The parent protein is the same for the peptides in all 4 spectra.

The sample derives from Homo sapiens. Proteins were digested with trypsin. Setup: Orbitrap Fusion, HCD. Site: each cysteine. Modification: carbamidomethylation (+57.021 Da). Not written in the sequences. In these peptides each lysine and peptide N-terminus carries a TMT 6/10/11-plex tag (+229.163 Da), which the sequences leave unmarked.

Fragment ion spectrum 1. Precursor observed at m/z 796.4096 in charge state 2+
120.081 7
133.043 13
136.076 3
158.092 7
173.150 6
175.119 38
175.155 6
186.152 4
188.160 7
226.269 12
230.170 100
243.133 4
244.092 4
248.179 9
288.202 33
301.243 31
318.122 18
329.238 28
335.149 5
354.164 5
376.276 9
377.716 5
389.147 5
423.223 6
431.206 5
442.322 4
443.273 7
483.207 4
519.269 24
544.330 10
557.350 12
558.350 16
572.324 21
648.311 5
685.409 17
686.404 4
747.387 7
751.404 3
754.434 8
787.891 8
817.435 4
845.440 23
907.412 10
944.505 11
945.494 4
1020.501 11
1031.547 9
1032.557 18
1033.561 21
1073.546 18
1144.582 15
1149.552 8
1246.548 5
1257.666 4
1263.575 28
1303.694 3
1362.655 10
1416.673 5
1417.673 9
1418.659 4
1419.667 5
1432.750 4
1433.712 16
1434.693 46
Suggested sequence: VNELCVEALCR
Confidence in the match: very high, 99%
Lower-ranked matches: none close
Fragment assignments:
ion	m/z
immonium C(cam)	133.043
y1-NH3	158.092
y1	175.119
cleaved tag	230.170
EL internal	243.133
NE internal	244.092
a1	301.243
y2-NH3	318.122
b1	329.238
y2	335.149
CVE internal	389.147
y3-NH3	431.206
y4	519.269
a3	544.330
b3	572.324
y5	648.311
b4	685.409
y6	747.387
p-NH3²⁺	787.891
b5	845.440
y7	907.412
b6	944.505
y8	1020.501
b7	1073.546
b8	1144.582
y9	1149.552
y10-NH3	1246.548
b9	1257.666
y10	1263.575

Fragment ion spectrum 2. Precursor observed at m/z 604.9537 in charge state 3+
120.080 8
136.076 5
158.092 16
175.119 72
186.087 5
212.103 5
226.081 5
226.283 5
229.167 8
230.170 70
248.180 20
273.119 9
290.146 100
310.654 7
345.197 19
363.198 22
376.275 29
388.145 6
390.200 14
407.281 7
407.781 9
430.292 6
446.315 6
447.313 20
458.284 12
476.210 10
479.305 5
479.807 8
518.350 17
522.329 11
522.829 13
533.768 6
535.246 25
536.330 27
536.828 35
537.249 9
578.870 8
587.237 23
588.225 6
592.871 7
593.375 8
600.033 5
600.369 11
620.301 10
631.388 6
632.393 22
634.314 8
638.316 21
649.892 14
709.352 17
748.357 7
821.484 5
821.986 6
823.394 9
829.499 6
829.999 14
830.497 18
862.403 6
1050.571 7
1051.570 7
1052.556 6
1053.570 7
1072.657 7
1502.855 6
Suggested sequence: CFTANQNNVGDTSR
Confidence in the match: very high, 99%
Lower-ranked matches: none close
Fragment assignments:
ion	m/z
immonium F	120.080
y1-NH3	158.092
y1	175.119
cleaved tag	230.170
y3	363.198
b1	390.200
y5	535.246
b3-H2O	620.301
y6	634.314
b3	638.316
b4	709.352
y7	748.357
b5	823.394
y8	862.403

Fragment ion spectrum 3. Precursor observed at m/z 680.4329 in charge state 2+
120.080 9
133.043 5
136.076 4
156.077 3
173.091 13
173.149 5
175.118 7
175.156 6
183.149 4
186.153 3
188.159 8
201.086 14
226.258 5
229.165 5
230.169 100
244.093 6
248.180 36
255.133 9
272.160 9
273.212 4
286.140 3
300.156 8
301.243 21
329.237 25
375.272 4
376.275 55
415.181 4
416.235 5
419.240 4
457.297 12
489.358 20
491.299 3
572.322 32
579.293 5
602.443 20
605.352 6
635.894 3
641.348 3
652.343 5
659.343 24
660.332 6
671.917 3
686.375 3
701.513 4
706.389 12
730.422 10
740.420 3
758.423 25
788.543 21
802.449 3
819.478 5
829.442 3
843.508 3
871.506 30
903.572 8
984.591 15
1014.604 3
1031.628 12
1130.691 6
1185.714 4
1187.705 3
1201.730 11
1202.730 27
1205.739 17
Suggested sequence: VQDSVLIK
Confidence in the match: very high, 99%
Lower-ranked matches: none close
Fragment assignments:
ion	m/z
cleaved tag	230.169
QD internal	244.093
a1	301.243
b1	329.237
y1	376.275
b2	457.297
y2	489.358
b3	572.322
y3	602.443
b4-H2O	641.348
p-NH3²⁺	671.917
y4	701.513
b5	758.423
y5	788.543
a6	843.508
b6	871.506
y6	903.572
b7	984.591
y7-NH3	1014.604
y7	1031.628

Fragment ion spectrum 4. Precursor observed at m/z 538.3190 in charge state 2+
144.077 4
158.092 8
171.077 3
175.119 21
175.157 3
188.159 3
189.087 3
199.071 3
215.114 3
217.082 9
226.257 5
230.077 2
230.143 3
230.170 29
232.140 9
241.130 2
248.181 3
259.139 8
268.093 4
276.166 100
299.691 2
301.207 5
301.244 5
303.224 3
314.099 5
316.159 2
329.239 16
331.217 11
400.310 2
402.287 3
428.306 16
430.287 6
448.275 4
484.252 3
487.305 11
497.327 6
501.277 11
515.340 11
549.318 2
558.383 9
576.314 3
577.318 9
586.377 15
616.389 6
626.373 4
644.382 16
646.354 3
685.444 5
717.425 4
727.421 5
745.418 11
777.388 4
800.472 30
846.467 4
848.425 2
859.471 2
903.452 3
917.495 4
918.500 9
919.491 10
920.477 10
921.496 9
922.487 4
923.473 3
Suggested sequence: TVGVVDTR
Confidence in the match: very high, 99%
Lower-ranked matches: none close
Fragment assignments:
ion	m/z
y1-NH3	158.092
y1	175.119
DT-CO internal	189.087
DT-H2O internal	199.071
DT internal	217.082
cleaved tag	230.170
y2-NH3	259.139
y2	276.166
a1	303.224
b1	331.217
a2	402.287
b2	430.287
b3	487.305
a4	558.383
b4	586.377
y6	646.354
b5	685.444
y7	745.418
b6	800.472

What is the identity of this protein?
Probable helicase senataxin (SETX, Q7Z333).